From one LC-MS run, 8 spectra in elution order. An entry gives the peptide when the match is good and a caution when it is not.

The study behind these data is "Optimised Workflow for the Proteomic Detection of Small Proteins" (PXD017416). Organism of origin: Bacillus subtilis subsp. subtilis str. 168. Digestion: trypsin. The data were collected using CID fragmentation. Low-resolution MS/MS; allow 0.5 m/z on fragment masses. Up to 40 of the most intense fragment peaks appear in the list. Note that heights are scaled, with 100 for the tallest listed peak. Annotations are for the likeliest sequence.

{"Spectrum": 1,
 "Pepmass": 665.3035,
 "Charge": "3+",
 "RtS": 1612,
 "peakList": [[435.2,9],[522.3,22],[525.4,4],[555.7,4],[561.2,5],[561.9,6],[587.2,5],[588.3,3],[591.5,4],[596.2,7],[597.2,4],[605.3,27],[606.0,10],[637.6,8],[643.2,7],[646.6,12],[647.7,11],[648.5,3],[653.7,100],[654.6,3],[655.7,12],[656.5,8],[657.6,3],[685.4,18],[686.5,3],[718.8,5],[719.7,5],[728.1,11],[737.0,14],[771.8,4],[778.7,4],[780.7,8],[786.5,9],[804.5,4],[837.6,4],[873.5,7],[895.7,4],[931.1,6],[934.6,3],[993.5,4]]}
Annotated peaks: 435.2 -> y3, 522.3 -> y4, 685.4 -> y5, 786.5 -> y6, 873.5 -> y7, 993.5 -> b8, 605.3 -> b10++, 655.7 -> b11++, 737.0 -> b12++, 780.7 -> b13++, 646.6 -> b11-H2O++, 728.1 -> b12-H2O++, 686.5 -> y5 M+1
Sequence: KLC[+57.0215]GEFEEQSTYSPYR - toss-up, 45%; else KIC[+57.0215]GEFEEQSTYSPYR - toss-up, 45%
These differ only by I and L, which have the same mass.
Measured neutral mass: 1992.889 Da

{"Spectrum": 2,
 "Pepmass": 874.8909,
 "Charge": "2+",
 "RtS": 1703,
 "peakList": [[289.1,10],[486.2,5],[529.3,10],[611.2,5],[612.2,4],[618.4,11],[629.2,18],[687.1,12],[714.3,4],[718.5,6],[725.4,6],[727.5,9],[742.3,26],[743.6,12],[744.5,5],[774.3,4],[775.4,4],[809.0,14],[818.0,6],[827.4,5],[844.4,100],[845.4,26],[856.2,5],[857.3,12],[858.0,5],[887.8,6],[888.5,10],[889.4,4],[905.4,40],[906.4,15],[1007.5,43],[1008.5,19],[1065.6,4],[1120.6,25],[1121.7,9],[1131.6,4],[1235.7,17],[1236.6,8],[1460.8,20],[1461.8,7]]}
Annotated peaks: 289.1 -> y2, 618.4 -> y5, 844.4 -> y7, 1007.5 -> y8, 1120.6 -> y9, 1235.7 -> y10, 687.1 -> y11++, 629.2 -> b5, 742.3 -> b6, 905.4 -> b7, 1131.6 -> b9, 1460.8 -> b12, 827.4 -> y7-NH3, 611.2 -> b5-H2O, 725.4 -> b6-NH3, 888.5 -> b7-NH3, 486.2 -> a4, 714.3 -> a6, 845.4 -> y7 M+1, 889.4 -> b7-NH3 M+1, 906.4 -> b7 M+1, 1008.5 -> y8 M+1, 1121.7 -> y9 M+1, 1236.6 -> y10 M+1, 1461.8 -> b12 M+1
Sequence: MMNHDLYPETIDNR - near certain, 99%
Molecular formula: C73H113N21O25S2 | Precursor mass error: +0.8 ppm | Share of listed intensity explained: 81% | Measured neutral mass: 1747.767 Da

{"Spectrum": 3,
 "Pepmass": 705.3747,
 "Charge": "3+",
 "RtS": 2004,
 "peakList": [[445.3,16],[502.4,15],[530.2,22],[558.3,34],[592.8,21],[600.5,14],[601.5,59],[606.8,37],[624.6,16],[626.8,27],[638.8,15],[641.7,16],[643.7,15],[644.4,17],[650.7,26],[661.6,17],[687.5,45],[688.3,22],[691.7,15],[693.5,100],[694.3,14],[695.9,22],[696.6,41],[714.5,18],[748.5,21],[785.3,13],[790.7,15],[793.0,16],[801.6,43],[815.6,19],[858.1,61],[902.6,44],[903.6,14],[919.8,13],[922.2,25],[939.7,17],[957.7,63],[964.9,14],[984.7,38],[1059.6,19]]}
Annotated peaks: 502.4 -> y4, 601.5 -> y5, 714.5 -> y6, 815.6 -> y7, 902.6 -> y8, 801.6 -> y14++, 858.1 -> y15++, 922.2 -> y16++, 957.7 -> y17++, 606.8 -> b11++, 650.7 -> b12++, 984.7 -> b18++, 696.6 -> y6-H2O, 748.5 -> b14-H2O++, 903.6 -> y8 M+1
Sequence: AEAQINENDKVSTIVNQIK - near certain, 99%
Molecular formula: C89H152N26O33 | Precursor mass error: +0.4 ppm | Share of listed intensity explained: 48% | Measured neutral mass: 2113.102 Da

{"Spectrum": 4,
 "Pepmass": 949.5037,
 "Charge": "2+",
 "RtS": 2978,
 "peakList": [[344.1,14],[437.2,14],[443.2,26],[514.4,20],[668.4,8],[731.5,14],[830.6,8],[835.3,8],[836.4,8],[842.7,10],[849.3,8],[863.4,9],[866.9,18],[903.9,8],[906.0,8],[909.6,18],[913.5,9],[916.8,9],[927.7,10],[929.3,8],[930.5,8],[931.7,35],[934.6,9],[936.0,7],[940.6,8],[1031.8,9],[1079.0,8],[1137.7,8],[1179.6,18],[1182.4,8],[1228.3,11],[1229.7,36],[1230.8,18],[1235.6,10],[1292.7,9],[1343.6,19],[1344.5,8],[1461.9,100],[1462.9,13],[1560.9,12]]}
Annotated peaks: 909.6 -> y8, 1137.7 -> y10, 1461.9 -> y13, 731.5 -> y13++, 1560.9 -> y14, 437.2 -> b4, 940.6 -> prec-H2O++, 1462.9 -> y13 M+1
Sequence: HSLVPNLLDSVSYNLAR - very likely, 90%
Molecular formula: C84H136N24O26 | Precursor mass error: -6.8 ppm | Share of listed intensity explained: 32% | Measured neutral mass: 1896.993 Da

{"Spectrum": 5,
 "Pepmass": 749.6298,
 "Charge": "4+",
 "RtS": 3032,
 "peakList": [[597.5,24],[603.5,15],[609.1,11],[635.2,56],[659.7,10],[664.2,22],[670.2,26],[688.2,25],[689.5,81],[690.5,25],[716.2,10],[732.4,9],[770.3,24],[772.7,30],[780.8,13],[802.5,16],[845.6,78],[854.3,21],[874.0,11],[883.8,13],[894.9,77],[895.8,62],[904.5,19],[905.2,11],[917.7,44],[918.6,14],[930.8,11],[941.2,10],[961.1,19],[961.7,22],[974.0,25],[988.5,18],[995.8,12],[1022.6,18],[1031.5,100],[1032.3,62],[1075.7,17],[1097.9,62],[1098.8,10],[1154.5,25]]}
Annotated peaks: 689.5 -> y6, 802.5 -> y7, 917.7 -> y8, 988.5 -> y9, 1075.7 -> y10, 772.7 -> b14++, 854.3 -> b15++, 904.5 -> b16++, 961.1 -> b17++, 1097.9 -> b20++, 732.4 -> b20+++, 1154.5 -> b21++, 995.8 -> b18-H2O++, 690.5 -> y6 M+1, 918.6 -> y8 M+1
Sequence: RFNEEAAKLGDVNVYTISADLPFAQAR - very likely, 90%
Molecular formula: C133H207N37O42 | Precursor mass error: -10.0 ppm | Share of listed intensity explained: 36% | Measured neutral mass: 2994.490 Da

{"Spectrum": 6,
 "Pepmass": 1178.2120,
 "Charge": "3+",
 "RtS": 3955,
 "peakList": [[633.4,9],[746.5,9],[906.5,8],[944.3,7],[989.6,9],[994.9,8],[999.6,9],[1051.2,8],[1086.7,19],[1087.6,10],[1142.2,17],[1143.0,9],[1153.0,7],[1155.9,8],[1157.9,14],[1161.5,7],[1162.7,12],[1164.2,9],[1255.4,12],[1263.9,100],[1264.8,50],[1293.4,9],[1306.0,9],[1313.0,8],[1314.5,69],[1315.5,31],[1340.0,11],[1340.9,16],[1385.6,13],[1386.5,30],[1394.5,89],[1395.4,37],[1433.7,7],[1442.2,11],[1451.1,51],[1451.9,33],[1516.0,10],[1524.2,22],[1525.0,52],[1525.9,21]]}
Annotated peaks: 999.6 -> y7, 944.3 -> y16++, 1051.2 -> y18++, 1157.9 -> y20++, 1263.9 -> y22++, 1314.5 -> y23++, 1394.5 -> y24++, 1451.1 -> y25++, 1524.2 -> y26++, 633.4 -> b6, 746.5 -> b7, 906.5 -> b8, 989.6 -> b9-H2O
Sequence: IGSDIFLC[+57.0215]TPDNVDVSGTISELISEDEHQRW - very likely, 90%
Molecular formula: C152H234N40O55S | Precursor mass error: -9.1 ppm | Share of listed intensity explained: 46% | Measured neutral mass: 3531.614 Da

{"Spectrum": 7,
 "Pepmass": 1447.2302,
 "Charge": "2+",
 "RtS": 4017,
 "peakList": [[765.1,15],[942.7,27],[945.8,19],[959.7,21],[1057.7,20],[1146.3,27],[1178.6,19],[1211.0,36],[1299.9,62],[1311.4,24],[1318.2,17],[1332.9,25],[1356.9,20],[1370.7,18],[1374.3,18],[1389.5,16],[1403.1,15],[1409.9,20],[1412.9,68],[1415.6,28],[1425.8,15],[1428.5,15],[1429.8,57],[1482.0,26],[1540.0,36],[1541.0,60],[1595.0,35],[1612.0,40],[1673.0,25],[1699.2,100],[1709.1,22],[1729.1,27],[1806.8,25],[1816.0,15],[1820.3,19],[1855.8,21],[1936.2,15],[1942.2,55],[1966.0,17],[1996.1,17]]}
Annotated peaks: 1057.7 -> y9, 1299.9 -> y11, 1412.9 -> y12, 1541.0 -> y13, 1612.0 -> y14, 1699.2 -> y15, 1942.2 -> y17, 1482.0 -> b14, 1595.0 -> b15, 1709.1 -> b16, 1936.2 -> b18, 1996.1 -> y18-NH3, 1356.9 -> y25-H2O++, 1178.6 -> b11-NH3
Sequence: YASALFDIANESAQLNQVEEELIVVK - very likely, 90%
Molecular formula: C129H205N31O44 | Precursor mass error: -10.3 ppm | Share of listed intensity explained: 48% | Measured neutral mass: 2892.446 Da

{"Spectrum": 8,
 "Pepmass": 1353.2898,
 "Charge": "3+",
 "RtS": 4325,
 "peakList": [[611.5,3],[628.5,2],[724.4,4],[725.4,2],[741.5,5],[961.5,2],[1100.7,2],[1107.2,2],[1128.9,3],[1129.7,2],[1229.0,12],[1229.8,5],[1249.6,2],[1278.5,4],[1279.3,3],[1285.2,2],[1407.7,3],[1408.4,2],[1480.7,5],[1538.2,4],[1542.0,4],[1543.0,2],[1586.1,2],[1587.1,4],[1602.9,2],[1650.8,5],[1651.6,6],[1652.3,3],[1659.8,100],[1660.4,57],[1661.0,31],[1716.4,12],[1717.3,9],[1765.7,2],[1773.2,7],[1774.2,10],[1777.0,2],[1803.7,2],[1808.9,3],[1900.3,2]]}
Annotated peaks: 1542.0 -> y14, 1128.9 -> y20++, 1229.0 -> y22++, 1278.5 -> y23++, 1480.7 -> y26++, 1773.2 -> y31++, 628.5 -> b6, 741.5 -> b7, 1602.9 -> b14, 611.5 -> b6-NH3, 724.4 -> b7-NH3, 1586.1 -> b14-NH3, 725.4 -> b7-NH3 M+1, 1543.0 -> y14 M+1
Sequence: ALEEANLPFNEQFVAEGDYTYDSGLEALQHLMSLDK - very likely, 90%
Molecular formula: C180H269N43O62S | Precursor mass error: -11.4 ppm | Share of listed intensity explained: 17% | Measured neutral mass: 4056.848 Da